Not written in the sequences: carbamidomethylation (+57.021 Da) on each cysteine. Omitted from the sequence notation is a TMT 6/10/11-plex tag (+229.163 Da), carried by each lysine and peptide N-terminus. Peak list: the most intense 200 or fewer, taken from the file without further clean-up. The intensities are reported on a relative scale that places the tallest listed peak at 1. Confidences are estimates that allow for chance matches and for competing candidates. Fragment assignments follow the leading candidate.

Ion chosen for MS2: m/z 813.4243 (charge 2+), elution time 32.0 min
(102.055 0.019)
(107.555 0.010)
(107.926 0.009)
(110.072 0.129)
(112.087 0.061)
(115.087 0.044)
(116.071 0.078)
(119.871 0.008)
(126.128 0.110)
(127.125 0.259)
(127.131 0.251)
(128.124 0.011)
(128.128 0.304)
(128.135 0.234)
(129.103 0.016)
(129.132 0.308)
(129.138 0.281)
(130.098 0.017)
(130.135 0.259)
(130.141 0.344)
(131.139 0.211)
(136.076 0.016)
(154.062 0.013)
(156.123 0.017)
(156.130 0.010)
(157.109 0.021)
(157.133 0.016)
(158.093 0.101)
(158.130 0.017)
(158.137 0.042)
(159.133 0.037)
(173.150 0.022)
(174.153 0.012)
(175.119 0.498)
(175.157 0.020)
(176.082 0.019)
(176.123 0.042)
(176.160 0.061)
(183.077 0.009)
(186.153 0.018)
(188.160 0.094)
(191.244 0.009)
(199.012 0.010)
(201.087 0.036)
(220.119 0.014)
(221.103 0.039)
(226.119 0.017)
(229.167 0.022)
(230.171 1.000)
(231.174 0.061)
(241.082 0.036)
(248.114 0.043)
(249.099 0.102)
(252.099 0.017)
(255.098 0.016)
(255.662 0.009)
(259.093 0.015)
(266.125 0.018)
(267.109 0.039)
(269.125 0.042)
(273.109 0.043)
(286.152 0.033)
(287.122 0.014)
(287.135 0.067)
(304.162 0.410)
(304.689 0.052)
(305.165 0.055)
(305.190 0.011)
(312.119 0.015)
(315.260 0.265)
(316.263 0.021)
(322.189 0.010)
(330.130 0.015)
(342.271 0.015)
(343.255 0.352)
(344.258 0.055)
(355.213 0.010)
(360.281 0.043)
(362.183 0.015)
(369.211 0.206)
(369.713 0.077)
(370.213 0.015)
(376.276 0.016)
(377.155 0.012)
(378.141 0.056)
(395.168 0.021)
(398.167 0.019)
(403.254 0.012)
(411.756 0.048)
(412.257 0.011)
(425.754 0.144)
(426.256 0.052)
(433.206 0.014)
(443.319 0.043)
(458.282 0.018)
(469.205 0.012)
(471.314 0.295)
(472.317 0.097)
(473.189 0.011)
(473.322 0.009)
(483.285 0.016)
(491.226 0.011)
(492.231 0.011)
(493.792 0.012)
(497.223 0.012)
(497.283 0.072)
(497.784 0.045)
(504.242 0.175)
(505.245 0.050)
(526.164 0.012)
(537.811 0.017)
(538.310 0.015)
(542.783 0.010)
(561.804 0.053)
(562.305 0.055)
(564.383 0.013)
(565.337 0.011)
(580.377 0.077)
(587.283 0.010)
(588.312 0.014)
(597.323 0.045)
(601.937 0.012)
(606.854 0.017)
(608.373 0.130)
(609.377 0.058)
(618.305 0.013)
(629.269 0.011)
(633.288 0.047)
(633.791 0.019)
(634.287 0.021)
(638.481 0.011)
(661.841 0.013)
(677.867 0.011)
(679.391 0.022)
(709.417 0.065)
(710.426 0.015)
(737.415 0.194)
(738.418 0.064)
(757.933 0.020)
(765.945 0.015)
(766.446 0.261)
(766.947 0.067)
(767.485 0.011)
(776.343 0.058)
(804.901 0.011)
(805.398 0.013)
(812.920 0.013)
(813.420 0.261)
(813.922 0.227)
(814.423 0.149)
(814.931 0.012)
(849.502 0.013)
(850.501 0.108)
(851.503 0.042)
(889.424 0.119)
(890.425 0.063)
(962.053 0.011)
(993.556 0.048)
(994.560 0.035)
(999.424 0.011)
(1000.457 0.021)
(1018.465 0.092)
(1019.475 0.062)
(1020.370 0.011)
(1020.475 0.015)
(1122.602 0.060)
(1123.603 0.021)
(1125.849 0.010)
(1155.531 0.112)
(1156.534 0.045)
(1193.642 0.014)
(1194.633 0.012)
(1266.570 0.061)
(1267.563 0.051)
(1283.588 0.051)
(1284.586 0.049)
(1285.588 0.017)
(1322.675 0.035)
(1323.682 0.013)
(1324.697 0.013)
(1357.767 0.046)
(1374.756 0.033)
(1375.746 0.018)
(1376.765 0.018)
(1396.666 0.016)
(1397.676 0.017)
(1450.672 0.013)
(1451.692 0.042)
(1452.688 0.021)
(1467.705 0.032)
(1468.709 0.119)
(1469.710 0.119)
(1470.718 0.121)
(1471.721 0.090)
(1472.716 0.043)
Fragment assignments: 102.055 is Imm-E, 110.072 is Imm-H, 112.087 is Imm-R-NH3, 126.128 is tag reporter, 127.125 is tag reporter, 127.131 is tag reporter, 128.124 is tag reporter, 128.128 is tag reporter, 128.135 is tag reporter, 129.132 is tag reporter, 129.138 is tag reporter, 130.135 is tag reporter, 130.141 is tag reporter, 131.139 is tag reporter, 157.109 is y(1)-H2O, 158.093 is y(1)-NH3, 175.119 is y(1), 176.123 is y(1) iso1, 183.077 is int(EA-H2O), 201.087 is int(EA), 230.171 is cleaved tag, 231.174 is cleaved tag iso1, 241.082 is int(EE-H2O), 249.099 is int(HE-H2O), 255.098 is int(E(+14.02)E-H2O), 259.093 is int(EE), 266.125 is int(QH), 267.109 is int(HE), 273.109 is int(E(+14.02)E), 286.152 is y(2)-H2O, 287.135 is y(2)-NH3, 304.162 is y(2), 305.165 is y(2) iso1, 312.119 is int(EAE-H2O), 315.260 is a(1), 316.263 is a(1) iso1, 330.130 is int(EAE), 343.255 is b(1), 344.258 is b(1) iso1, 377.155 is int(QHE-H2O), 395.168 is int(QHE), 425.754 is b(5)^2+, 426.256 is b(5)^2+ iso1, 433.206 is y(3), 443.319 is a(2), 471.314 is b(2), 472.317 is b(2) iso1, 473.189 is int(E(+14.02)EAE), 473.322 is b(2) iso2, 497.283 is b(6)^2+, 497.784 is b(6)^2+ iso1, 504.242 is y(4), 505.245 is y(4) iso1, 561.804 is b(7)^2+, 562.305 is b(7)^2+ iso1, 580.377 is a(3), 588.312 is b(8)-H2O^2+, 597.323 is b(8)^2+, 608.373 is b(3), 609.377 is b(3) iso1, 633.288 is y(5), 634.287 is y(5) iso1, 661.841 is b(9)^2+, 709.417 is a(4), 710.426 is a(4) iso1, 737.415 is b(4), 738.418 is b(4) iso1, 776.343 is y(6), 804.901 is prec-NH3^2+, 805.398 is prec-NH3^2+ iso1, 813.420 is prec^2+, 813.922 is prec^2+ iso1, 814.423 is prec^2+ iso2, 814.931 is prec^2+ iso3, 850.501 is b(5), 851.503 is b(5) iso1, 889.424 is y(7), 890.425 is y(7) iso1, 993.556 is b(6), 994.560 is b(6) iso1, 1000.457 is y(8)-H2O, 1018.465 is y(8), 1019.475 is y(8) iso1, 1020.475 is y(8) iso2, 1122.602 is b(7), 1123.603 is b(7) iso1, 1155.531 is y(9), 1156.534 is y(9) iso1, 1193.642 is b(8), 1266.570 is y(10)-NH3, 1267.563 is y(10)-NH3 iso1, 1283.588 is y(10), 1284.586 is y(10) iso1, 1285.588 is y(10) iso2, 1322.675 is b(9), 1323.682 is b(9) iso1
Top hit: IQHELE(+14.02)EAEER, toss-up, 45%; or LQHELE(+14.02)EAEER, toss-up, 45%
The sequence fits with Ile and with Leu.
Observed mass: 1624.834 Da

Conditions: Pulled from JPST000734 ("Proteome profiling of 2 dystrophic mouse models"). Sample source (organism): Mus musculus. The sample: strain: C57BL/6 background; material: tibialis anterior muscle; health: mixed: healthy and Duchenne muscular dystrophy models; time: 16 weeks of age; multiplexed genotypes: wild type, mdx, mdx52 (3 mice each); fraction: IEF fraction 50. The sample was digested using trypsin. How were the spectra acquired? On Q Exactive, using HCD.